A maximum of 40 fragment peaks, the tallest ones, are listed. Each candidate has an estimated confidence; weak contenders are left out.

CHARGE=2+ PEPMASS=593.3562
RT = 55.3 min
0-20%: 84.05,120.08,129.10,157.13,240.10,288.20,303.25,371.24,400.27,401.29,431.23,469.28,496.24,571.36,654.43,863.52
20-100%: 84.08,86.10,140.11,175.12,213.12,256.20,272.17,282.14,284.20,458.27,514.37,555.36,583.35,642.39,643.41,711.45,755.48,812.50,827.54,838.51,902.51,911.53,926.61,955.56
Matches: {"K[+56.0262]VM[+15.9949]LALPSVR": 0.85, "none of these": 0.15}
PTMs: propionylation on K1 and oxidation on M3
Precursor mass error: +2.3 ppm
Bonds covered: 6 of 9
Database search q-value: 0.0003
Protein match: Protein phosphatase 1 regulatory subunit 7 (PPP1R7, Q15435)
Position in protein: 342-351
Organism: Homo sapiens
Observed mass: 1184.698 Da
Stretches of unproven order: K1-V2, P7-V9
Identified fragments: 175.12 y1; 458.27 y4; 571.36 y5; 642.39 y6; 755.48 y7; 902.51 y8; 284.20 b2; 431.23 b3; 838.51 y8-CH4SO; 157.13 a1; 256.20 a2; 86.10 immonium L/I

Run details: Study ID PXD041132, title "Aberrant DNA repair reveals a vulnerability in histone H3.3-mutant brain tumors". Material from Homo sapiens was analysed. Digestion enzyme: trypsin. Which instrument and fragmentation? Q Exactive HF and HCD.